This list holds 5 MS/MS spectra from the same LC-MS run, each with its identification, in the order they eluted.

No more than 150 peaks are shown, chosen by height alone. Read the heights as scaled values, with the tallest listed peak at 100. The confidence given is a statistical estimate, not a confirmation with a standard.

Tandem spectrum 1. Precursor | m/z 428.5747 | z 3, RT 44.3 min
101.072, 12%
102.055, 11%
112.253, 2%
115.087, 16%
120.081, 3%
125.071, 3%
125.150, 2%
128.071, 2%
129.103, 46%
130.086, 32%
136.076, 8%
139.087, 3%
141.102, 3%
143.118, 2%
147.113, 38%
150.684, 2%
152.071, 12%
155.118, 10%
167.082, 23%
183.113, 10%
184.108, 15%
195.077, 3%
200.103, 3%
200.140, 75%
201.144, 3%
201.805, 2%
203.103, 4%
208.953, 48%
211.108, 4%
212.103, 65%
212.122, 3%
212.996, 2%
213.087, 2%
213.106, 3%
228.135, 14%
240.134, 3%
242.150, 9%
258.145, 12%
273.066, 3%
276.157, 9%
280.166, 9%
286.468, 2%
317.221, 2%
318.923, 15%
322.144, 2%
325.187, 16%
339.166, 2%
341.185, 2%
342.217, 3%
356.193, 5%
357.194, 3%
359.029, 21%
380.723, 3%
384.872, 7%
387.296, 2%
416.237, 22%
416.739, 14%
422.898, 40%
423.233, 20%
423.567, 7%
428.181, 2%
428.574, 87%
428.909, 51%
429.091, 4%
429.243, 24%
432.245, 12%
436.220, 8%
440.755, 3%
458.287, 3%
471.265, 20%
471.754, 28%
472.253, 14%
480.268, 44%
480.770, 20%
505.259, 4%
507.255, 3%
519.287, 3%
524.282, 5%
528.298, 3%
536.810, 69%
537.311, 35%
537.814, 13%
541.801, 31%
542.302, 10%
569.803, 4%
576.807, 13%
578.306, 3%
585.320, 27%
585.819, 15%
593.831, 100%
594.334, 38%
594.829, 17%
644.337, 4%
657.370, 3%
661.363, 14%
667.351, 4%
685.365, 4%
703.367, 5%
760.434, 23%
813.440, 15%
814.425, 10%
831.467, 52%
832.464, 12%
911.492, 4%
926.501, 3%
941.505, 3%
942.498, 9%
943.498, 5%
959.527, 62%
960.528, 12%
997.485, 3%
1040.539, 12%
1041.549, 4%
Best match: PNIQAVRTQEK
Confidence: 0.99
Also possible: none
Intensity explained: 76% | Cleavages seen: 10 of 10 | From protein: Keratin, type II cytoskeletal 8 (KRT8, P05787) | Observed mass: 1282.702 Da
Identified fragments: {"101.072": "immonium Q", "102.055": "immonium E", "129.103": "y1-H2O", "130.086": "y1-NH3", "147.113": "y1", "184.108": "a2", "195.077": "b2-NH3", "200.103": "int QA", "200.140": "int NI-CO", "201.144": "int NI-CO isotope", "212.103": "b2", "228.135": "int NI", "242.150": "int IQ", "258.145": "y2-H2O", "276.157": "y2", "325.187": "b3", "356.193": "int NIQ", "380.723": "y6++", "416.237": "y7++", "416.739": "y7++ isotope", "422.898": "p-NH3+++", "423.233": "p-NH3+++ isotope", "423.567": "p-NH3+++ 2nd isotope", "428.574": "p+++", "428.909": "p+++ isotope", "429.243": "p+++ 2nd isotope", "432.245": "b8-NH3++", "436.220": "b4-NH3", "440.755": "b8++", "471.265": "y8-H2O++", "471.754": "y8-NH3++", "472.253": "y8-NH3++ isotope", "480.268": "y8++", "480.770": "y8++ isotope", "505.259": "y4", "507.255": "b5-NH3", "524.282": "b5", "528.298": "y9-NH3++", "536.810": "y9++", "537.311": "y9++ isotope", "537.814": "y9++ 2nd isotope", "585.320": "y10-NH3++", "585.819": "y10-NH3++ isotope", "593.831": "y10++", "594.334": "y10++ isotope", "644.337": "y5-NH3", "661.363": "y5", "760.434": "y6", "831.467": "y7", "832.464": "y7 isotope", "942.498": "y8-NH3", "943.498": "y8-NH3 isotope", "959.527": "y8", "960.528": "y8 isotope"}

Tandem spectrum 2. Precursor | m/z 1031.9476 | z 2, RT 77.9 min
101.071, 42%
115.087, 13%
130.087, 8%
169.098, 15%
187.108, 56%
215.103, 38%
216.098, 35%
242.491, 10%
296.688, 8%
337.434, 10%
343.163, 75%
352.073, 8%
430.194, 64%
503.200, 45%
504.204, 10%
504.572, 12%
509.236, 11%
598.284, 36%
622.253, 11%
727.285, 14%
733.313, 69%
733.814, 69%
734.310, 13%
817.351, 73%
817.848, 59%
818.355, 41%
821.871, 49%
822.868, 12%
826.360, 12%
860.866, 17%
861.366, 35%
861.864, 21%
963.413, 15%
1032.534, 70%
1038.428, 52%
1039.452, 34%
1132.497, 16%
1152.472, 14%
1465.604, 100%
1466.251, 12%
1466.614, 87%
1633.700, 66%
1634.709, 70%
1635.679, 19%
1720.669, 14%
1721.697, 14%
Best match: DVQSPAPSENPDVSHPEEE
Confidence: 0.99
Also possible: none
Intensity explained: 79% | Cleavages seen: 9 of 18 | From protein: Thiamine transporter 2 (SLC19A3, Q9BZV2) | Observed mass: 2061.881 Da
Identified fragments: {"101.071": "immonium Q", "169.098": "int PA", "187.108": "a2", "215.103": "b2", "216.098": "int QS", "343.163": "b3", "430.194": "b4", "503.200": "y4", "504.204": "y4 isotope", "509.236": "b5-H2O", "598.284": "b6", "622.253": "y5-H2O", "727.285": "y6", "733.313": "y13++", "733.814": "y13++ isotope", "734.310": "y13++ 2nd isotope", "817.351": "y15++", "817.848": "y15++ isotope", "818.355": "y15++ 2nd isotope", "826.360": "y7", "860.866": "y16++", "861.366": "y16++ isotope", "861.864": "y16++ 2nd isotope", "1038.428": "y9", "1152.472": "y10", "1465.604": "y13", "1466.614": "y13 isotope", "1633.700": "y15", "1634.709": "y15 isotope"}

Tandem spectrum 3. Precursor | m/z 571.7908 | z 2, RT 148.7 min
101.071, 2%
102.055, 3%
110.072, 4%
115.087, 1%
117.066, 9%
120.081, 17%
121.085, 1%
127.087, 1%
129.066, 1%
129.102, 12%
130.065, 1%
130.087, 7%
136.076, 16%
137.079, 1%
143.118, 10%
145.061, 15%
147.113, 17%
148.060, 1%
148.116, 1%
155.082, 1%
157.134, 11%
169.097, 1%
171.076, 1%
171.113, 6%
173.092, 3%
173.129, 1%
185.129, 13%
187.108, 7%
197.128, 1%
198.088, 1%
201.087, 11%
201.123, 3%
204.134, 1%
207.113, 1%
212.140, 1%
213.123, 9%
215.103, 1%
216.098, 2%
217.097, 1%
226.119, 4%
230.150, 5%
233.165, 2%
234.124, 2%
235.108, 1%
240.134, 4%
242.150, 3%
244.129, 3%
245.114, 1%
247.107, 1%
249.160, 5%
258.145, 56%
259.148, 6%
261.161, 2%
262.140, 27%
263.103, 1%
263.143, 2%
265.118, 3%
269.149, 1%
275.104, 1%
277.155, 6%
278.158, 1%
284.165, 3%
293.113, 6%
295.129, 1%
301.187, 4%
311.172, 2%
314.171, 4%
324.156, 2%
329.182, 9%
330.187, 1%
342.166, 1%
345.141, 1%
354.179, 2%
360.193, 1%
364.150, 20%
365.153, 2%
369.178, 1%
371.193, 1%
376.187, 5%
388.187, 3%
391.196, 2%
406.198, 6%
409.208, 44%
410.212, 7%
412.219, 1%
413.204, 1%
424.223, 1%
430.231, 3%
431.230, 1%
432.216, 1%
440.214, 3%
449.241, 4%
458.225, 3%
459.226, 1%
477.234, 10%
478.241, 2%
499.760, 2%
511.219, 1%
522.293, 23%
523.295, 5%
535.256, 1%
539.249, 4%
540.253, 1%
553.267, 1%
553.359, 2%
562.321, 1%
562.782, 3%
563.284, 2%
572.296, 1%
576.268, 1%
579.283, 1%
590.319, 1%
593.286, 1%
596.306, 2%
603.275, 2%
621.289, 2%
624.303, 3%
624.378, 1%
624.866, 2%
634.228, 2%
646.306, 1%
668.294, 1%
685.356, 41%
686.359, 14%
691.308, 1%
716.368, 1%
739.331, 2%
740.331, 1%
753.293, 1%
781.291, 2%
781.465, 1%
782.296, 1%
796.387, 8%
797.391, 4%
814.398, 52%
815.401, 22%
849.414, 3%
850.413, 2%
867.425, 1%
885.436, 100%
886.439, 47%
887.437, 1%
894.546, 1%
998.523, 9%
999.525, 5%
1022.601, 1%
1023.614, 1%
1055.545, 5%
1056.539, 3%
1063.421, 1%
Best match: SGLAEYLFDK
Confidence: 0.99
Also possible: none
Intensity explained: 88% | Cleavages seen: 9 of 9 | From protein: Ferritin heavy chain (FTH1, P02794) | Observed mass: 1141.567 Da
Identified fragments: {"102.055": "immonium E", "117.066": "a2", "120.081": "immonium F", "121.085": "immonium F isotope", "129.102": "y1-H2O", "130.087": "y1-NH3", "136.076": "immonium Y", "137.079": "immonium Y isotope", "143.118": "int GL-CO", "145.061": "b2", "147.113": "y1", "148.116": "y1 isotope", "157.134": "int LA-CO", "171.113": "int GL", "173.092": "int AE-CO", "185.129": "int LA", "201.087": "int AE", "230.150": "a3", "233.165": "int LF-CO", "235.108": "int FD-CO", "240.134": "b3-H2O", "242.150": "int GLA", "244.129": "y2-H2O", "245.114": "y2-NH3", "249.160": "int YL-CO", "258.145": "b3", "259.148": "b3 isotope", "261.161": "int LF", "262.140": "y2", "263.103": "int FD", "263.143": "y2 isotope", "265.118": "int EY-CO", "275.104": "int EY-H2O", "277.155": "int YL", "278.158": "int YL isotope", "293.113": "int EY", "301.187": "a4", "311.172": "b4-H2O", "314.171": "int LAE", "329.182": "b4", "330.187": "b4 isotope", "364.150": "int AEY", "365.153": "int AEY isotope", "371.193": "int GLAE", "376.187": "int LFD", "388.187": "int EYL-H2O", "391.196": "y3-H2O", "406.198": "int EYL", "409.208": "y3", "410.212": "y3 isotope", "424.223": "int YLF", "430.231": "a5", "431.230": "a5 isotope", "440.214": "b5-H2O", "458.225": "b5", "459.226": "b5 isotope", "477.234": "int LAEY", "478.241": "int LAEY isotope", "499.760": "y8++", "522.293": "y4", "523.295": "y4 isotope", "539.249": "int YLFD", "540.253": "int YLFD isotope", "553.267": "int EYLF", "562.782": "p-H2O++", "563.284": "p-H2O++ isotope", "603.275": "b6-H2O", "621.289": "b6", "685.356": "y5", "686.359": "y5 isotope", "716.368": "b7-H2O", "796.387": "y6-H2O", "797.391": "y6-H2O isotope", "814.398": "y6", "815.401": "y6 isotope", "867.425": "y7-H2O", "885.436": "y7", "886.439": "y7 isotope", "887.437": "y7 2nd isotope", "998.523": "y8", "999.525": "y8 isotope", "1055.545": "y9", "1056.539": "y9 isotope"}

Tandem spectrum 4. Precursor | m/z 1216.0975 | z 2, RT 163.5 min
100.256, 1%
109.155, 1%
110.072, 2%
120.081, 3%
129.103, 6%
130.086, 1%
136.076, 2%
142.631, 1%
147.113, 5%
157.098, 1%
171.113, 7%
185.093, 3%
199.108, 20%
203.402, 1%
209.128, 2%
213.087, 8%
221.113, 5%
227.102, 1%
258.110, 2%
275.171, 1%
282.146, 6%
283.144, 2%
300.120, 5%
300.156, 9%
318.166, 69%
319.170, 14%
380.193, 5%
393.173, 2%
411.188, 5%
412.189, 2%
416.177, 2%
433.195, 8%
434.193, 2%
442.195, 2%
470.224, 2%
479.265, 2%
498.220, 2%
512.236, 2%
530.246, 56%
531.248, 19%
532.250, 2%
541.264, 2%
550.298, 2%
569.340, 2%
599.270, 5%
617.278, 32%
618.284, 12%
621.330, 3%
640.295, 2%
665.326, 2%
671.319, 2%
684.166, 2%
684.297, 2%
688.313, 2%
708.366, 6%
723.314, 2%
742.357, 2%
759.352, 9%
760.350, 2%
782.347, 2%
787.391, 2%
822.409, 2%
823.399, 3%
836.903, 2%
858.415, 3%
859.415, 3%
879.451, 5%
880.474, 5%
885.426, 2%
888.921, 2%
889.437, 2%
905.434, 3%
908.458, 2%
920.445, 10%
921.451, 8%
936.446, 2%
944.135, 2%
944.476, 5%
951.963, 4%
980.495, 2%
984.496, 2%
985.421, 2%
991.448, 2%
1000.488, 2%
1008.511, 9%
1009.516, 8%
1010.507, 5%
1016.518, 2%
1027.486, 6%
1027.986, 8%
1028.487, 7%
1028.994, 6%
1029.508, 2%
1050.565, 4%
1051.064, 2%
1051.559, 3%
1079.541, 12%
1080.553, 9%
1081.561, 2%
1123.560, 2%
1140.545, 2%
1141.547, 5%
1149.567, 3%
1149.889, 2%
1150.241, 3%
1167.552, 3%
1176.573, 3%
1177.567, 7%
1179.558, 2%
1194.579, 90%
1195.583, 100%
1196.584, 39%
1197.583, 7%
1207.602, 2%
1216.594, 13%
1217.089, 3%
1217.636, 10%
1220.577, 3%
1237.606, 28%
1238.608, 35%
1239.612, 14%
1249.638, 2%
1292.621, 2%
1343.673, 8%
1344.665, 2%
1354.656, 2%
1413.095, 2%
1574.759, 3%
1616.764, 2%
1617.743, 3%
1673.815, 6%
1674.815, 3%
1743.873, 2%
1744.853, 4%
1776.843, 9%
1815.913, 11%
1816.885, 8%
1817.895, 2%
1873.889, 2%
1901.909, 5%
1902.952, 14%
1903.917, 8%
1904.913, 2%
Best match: ALLDRYFEADPPGQVAASPDPTT
Confidence: 0.99
Also possible: none
Intensity explained: 67% | Cleavages seen: 13 of 22 | From protein: 5-hydroxymethyl-dUMP N-hydrolase (DNPH1, O43598) | Observed mass: 2430.180 Da
Identified fragments: {"120.081": "immonium F", "136.076": "immonium Y", "157.098": "int SP-CO", "171.113": "int VA", "185.093": "int SP", "199.108": "int PT", "213.087": "int DP", "221.113": "y2", "300.120": "int SPD", "300.156": "y3-H2O", "318.166": "y3", "319.170": "y3 isotope", "380.193": "int PPGQ", "411.188": "int PDPT", "412.189": "int PDPT isotope", "433.195": "y4", "479.265": "int PPGQV", "512.236": "y5-H2O", "530.246": "y5", "531.248": "y5 isotope", "532.250": "y5 2nd isotope", "550.298": "int PPGQVA", "569.340": "b5", "599.270": "y6-H2O", "617.278": "y6", "618.284": "y6 isotope", "688.313": "y7", "759.352": "y8", "760.350": "y8 isotope", "787.391": "b14++", "858.415": "y9", "859.415": "y9 isotope", "1008.511": "b8", "1009.516": "b8 isotope", "1051.559": "a9", "1079.541": "b9", "1080.553": "b9 isotope", "1081.561": "b9 2nd isotope", "1140.545": "y12", "1176.573": "b10-H2O", "1194.579": "b10", "1195.583": "b10 isotope", "1196.584": "b10 2nd isotope", "1197.583": "b10 3rd isotope", "1220.577": "y13-NH3", "1237.606": "y13", "1238.608": "y13 isotope", "1239.612": "y13 2nd isotope", "1743.873": "b16"}

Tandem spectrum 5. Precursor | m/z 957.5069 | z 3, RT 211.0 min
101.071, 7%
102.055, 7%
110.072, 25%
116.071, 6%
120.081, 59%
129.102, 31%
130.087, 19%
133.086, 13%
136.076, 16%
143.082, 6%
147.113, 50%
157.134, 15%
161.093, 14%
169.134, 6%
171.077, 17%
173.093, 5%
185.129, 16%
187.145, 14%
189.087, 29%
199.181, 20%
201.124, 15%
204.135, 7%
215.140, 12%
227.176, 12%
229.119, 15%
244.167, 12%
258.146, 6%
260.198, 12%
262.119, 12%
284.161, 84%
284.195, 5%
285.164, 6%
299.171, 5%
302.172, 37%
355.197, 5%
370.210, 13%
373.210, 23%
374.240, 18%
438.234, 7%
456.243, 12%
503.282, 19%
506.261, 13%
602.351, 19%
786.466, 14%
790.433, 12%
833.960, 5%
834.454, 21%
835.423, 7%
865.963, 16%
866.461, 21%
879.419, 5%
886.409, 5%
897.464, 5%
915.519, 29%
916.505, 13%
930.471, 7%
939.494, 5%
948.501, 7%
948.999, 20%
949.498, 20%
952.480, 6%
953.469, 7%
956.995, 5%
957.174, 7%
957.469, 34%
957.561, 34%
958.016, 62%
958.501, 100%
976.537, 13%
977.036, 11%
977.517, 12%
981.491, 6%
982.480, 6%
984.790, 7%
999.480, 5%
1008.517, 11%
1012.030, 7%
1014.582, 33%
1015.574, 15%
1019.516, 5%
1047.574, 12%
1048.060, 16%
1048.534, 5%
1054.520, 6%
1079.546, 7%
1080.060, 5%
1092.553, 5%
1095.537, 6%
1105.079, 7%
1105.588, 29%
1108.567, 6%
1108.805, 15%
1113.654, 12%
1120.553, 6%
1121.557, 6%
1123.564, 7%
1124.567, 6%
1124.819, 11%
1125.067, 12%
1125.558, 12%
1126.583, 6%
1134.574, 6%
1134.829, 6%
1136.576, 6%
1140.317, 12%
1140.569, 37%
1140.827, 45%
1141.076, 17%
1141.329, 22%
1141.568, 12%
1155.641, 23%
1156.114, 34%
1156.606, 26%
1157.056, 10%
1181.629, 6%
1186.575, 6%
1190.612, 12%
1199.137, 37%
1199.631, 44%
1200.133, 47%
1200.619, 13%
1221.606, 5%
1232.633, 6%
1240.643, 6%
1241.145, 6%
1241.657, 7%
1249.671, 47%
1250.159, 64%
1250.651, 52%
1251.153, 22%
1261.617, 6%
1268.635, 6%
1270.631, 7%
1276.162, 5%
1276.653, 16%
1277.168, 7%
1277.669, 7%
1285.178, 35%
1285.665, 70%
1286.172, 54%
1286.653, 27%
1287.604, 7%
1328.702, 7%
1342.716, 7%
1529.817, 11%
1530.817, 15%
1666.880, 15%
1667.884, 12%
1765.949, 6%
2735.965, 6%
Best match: STIATSTDAASVVHSTDLVVEAIVENLK
Confidence: 0.99
Also possible: none
Intensity explained: 40% | Cleavages seen: 19 of 27 | From protein: Hydroxyacyl-coenzyme A dehydrogenase, mitochondrial (HADH, Q16836) | Observed mass: 2869.499 Da
Identified fragments: {"102.055": "immonium E", "110.072": "immonium H", "129.102": "y1-H2O", "130.087": "y1-NH3", "143.082": "int AA", "147.113": "y1", "157.134": "int IA-CO", "161.093": "a2", "171.077": "b2-H2O", "173.093": "int AT", "185.129": "int IA", "187.145": "int TI-CO", "189.087": "b2", "201.124": "int DL-CO", "215.140": "int TI", "229.119": "int DL", "258.146": "int ASV", "260.198": "y2", "284.161": "b3-H2O", "284.195": "int AIV", "285.164": "b3-H2O isotope", "302.172": "b3", "355.197": "b4-H2O", "373.210": "b4", "374.240": "y3", "456.243": "b5-H2O", "503.282": "y4", "602.351": "y5", "786.466": "y7", "833.960": "y15++", "879.419": "b18++", "915.519": "y8", "976.537": "y18++", "977.036": "y18++ isotope", "1014.582": "y9", "1047.574": "y20++", "1105.079": "y21++", "1113.654": "y10", "1186.575": "b13-H2O", "1190.612": "y23-NH3++", "1199.137": "y23++", "1199.631": "y23++ isotope", "1200.133": "y23++ 2nd isotope", "1240.643": "y24-H2O++", "1241.145": "y24-H2O++ isotope", "1241.657": "y24-H2O++ 2nd isotope", "1249.671": "y24++", "1276.162": "y25-H2O++", "1276.653": "y25-NH3++", "1285.178": "y25++", "1529.817": "y14", "1530.817": "y14 isotope", "1666.880": "y15", "1667.884": "y15 isotope", "1765.949": "y16"}

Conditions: The sample comes from Homo sapiens. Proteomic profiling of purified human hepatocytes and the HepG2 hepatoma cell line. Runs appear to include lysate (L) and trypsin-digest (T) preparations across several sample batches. Conditions of this sample: method: Q Exactive, LC-MS/MS. Fragment ions were generated by HCD.